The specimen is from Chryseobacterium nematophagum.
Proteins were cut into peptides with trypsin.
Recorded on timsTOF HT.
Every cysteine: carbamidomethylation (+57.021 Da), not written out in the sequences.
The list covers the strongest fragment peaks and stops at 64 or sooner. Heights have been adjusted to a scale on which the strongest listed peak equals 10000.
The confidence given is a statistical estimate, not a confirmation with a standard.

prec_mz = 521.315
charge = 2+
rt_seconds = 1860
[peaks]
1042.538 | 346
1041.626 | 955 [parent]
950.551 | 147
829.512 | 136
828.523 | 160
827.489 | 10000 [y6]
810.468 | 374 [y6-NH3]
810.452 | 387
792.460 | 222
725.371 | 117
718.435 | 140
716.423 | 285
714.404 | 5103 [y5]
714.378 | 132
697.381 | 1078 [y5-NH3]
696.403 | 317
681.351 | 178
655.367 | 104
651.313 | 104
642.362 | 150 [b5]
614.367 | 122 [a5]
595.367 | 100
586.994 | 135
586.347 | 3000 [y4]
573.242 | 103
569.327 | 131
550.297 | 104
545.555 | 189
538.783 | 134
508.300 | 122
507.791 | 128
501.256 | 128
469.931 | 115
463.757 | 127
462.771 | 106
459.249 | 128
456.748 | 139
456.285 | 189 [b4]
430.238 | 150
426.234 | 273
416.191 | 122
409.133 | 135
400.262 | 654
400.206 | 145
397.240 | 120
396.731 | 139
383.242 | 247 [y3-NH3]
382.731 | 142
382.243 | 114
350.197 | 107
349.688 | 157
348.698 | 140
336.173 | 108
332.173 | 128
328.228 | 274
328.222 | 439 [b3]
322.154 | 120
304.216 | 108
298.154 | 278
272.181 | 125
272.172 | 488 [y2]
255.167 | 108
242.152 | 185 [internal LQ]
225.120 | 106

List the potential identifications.
  TILQWKPR (99%)